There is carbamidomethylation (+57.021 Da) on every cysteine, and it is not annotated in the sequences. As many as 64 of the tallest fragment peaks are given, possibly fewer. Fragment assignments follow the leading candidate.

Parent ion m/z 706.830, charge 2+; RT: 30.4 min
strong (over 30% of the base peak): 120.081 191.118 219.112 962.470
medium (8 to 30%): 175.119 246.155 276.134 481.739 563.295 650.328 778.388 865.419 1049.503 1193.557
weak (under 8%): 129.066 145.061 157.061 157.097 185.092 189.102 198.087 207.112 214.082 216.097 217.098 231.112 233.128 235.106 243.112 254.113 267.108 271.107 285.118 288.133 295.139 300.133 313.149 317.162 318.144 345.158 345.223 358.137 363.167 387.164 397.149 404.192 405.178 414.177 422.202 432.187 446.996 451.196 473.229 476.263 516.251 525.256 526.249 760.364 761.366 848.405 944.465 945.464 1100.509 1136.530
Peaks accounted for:
962.470 → y9+
120.081 → immonium F
191.118 → a2+
219.112 → b2+
650.328 → y6+
1049.503 → y10+
481.739 → y9++
865.419 → y8+
1193.557 → y12+
778.388 → y7+
276.134 → b3+
563.295 → y5+
246.155 → y2+
175.119 → y1+
516.251 → y10-H2O++
1136.530 → y11+
345.158 → b4-H2O+
432.187 → b5-H2O+
185.092 → internal SP
945.464 → y9-H2O+ iso1
345.223 → y3+
157.097 → internal SP-CO
944.465 → y9-H2O+
216.097 → internal SQ
476.263 → y4+
198.087 → internal SQ-H2O
145.061 → internal GS
525.256 → y10++
313.149 → internal PSQ
761.366 → y7-NH3+
295.139 → internal PSQ-H2O
473.229 → y9-NH3++
405.178 → internal SSMV
129.066 → internal AG
363.167 → b4+
Best hit: FAGSSPSQSSMVAR as its M+1 isotope (0.90)
Share of listed intensity explained: 86% | Bonds covered: 12 of 13 | Protein: Interleukin-1 receptor-associated kinase 1 (IRAK1, P51617) | Species: Homo sapiens | Observed mass: 1411.645 Da (M+1 peak) | Order not shown by the fragments: F1-A2

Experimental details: Taxonomy: Homo sapiens. Proteolytic enzyme: trypsin. The fragmentation method was HCD.